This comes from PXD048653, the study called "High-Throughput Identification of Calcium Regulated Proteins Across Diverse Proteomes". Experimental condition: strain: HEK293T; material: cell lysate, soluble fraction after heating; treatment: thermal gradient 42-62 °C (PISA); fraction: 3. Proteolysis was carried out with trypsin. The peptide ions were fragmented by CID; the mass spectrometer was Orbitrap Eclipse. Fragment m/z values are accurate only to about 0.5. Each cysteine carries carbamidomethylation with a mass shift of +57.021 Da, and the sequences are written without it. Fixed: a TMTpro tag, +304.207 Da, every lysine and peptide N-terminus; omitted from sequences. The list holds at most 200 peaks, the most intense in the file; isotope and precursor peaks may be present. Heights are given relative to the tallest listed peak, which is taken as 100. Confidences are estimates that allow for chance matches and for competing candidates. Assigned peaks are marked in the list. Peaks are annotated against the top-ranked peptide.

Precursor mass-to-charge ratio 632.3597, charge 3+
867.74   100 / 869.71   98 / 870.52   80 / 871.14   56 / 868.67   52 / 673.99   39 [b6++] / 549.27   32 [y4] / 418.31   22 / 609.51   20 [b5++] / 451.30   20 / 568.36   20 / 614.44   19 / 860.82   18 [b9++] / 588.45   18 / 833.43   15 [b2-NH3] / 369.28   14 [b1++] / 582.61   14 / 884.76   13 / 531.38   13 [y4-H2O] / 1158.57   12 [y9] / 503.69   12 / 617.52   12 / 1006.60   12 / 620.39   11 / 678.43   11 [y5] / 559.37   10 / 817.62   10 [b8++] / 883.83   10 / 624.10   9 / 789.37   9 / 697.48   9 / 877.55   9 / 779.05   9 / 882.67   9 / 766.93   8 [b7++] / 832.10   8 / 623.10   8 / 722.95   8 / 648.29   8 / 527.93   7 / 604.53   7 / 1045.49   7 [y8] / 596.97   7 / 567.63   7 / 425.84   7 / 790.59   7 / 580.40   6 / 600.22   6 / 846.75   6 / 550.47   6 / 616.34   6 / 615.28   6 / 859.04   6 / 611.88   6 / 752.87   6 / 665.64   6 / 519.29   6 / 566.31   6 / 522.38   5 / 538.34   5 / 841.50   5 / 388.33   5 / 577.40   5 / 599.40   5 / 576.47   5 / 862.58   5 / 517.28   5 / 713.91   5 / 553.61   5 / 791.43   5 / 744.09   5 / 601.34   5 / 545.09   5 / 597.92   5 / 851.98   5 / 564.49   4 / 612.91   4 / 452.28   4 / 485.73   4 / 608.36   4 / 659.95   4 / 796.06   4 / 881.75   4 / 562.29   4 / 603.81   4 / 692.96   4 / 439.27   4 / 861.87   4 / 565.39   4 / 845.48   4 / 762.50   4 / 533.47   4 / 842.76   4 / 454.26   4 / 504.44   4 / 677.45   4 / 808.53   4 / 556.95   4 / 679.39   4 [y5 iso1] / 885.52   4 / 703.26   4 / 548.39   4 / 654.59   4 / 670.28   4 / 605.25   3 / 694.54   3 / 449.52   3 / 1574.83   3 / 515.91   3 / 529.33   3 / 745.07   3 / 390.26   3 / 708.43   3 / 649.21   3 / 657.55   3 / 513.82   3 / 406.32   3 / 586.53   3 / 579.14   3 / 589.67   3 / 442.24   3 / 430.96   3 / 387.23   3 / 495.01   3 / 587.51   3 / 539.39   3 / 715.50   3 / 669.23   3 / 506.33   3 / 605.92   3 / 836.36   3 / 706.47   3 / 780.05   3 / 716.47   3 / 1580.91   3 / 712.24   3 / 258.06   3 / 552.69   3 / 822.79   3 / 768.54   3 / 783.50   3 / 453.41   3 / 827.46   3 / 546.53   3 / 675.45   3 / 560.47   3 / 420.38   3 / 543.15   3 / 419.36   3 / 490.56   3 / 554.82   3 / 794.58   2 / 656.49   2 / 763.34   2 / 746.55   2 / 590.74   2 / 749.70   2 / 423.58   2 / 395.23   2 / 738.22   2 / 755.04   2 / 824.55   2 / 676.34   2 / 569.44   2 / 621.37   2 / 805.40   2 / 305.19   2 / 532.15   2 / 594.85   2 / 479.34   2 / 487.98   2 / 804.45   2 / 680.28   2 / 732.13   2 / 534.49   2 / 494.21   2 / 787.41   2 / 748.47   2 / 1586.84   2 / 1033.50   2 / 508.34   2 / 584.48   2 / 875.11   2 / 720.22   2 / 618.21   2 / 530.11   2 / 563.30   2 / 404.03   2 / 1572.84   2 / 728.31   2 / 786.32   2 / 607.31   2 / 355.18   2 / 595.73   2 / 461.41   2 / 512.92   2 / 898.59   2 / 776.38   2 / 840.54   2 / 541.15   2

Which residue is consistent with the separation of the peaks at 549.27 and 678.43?
The gap equals 129.16 and corresponds to glutamate (E), which has a residue mass of 129.04.

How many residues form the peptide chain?
It has 10 residues.

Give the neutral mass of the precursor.
The calculation (m/z − 1.00728) × 3 returns 1894.057 Da.

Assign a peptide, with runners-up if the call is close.
* KLGFYEWTSR - secure